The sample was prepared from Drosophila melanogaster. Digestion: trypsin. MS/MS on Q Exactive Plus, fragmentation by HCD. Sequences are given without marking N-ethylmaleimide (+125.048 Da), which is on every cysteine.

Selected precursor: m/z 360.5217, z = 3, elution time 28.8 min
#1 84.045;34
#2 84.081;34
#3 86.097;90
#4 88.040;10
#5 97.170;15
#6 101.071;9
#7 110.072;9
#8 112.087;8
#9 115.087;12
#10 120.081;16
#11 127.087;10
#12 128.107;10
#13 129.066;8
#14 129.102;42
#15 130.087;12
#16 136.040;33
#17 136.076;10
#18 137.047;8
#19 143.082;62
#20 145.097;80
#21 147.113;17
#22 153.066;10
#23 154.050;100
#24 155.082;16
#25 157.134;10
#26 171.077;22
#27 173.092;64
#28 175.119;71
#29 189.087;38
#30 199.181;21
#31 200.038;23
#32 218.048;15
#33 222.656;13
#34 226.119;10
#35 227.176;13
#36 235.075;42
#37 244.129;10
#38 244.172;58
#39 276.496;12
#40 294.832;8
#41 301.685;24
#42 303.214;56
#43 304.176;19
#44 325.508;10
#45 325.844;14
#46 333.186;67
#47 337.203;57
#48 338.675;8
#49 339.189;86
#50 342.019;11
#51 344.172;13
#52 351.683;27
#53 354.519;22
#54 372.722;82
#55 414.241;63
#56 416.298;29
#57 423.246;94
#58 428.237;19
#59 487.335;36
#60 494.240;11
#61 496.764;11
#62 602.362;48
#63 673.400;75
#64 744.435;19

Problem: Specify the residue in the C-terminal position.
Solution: The residue is arginine (R).

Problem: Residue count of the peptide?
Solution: Peptide length = 10 residues.

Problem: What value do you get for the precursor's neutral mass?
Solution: It is 1078.543 Da, since (m/z − 1.00728) × 3 gives that value.

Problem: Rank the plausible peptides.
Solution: SM[Oxidation]TAADAIKR (99%)

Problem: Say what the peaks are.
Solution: y_8++ at 423.246, imm. L/I at 86.097, p-CH4SO+++ at 339.189, y_7++ at 372.722, int(TA-CO) at 145.097, y_6+ at 673.400, y_1+ at 175.119, int(TA) at 173.092, y_8-H2O++ at 414.241, int(AA) at 143.082, y_4++ at 244.172, y_6++ at 337.203, y_2+ at 303.214, y_5+ at 602.362, b_2+ at 235.075, y_4+ at 487.335, imm. K-NH3 at 84.081, y_3+ at 416.298, y_5++ at 301.685, b_2-CH4SO+ at 171.077, p-H2O+++ at 354.519, y_7+ at 744.435, int(TA-H2O) at 155.082, int(AA-CO) at 115.087, y_9++ at 496.764, imm. D at 88.040, int(TAA-H2O) at 226.119, int(TAA) at 244.129, imm. R-NH3 at 112.087

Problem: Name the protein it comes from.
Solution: E1 ubiquitin-activating enzyme (Uba1, Q8T0L3), residues 664 to 673.

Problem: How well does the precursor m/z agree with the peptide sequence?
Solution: Error -0.8 ppm vs. calculated m/z 360.5220.

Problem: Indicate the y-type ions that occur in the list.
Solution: y1, y2, y3, y4, y5, y6, y7, y8 and y9.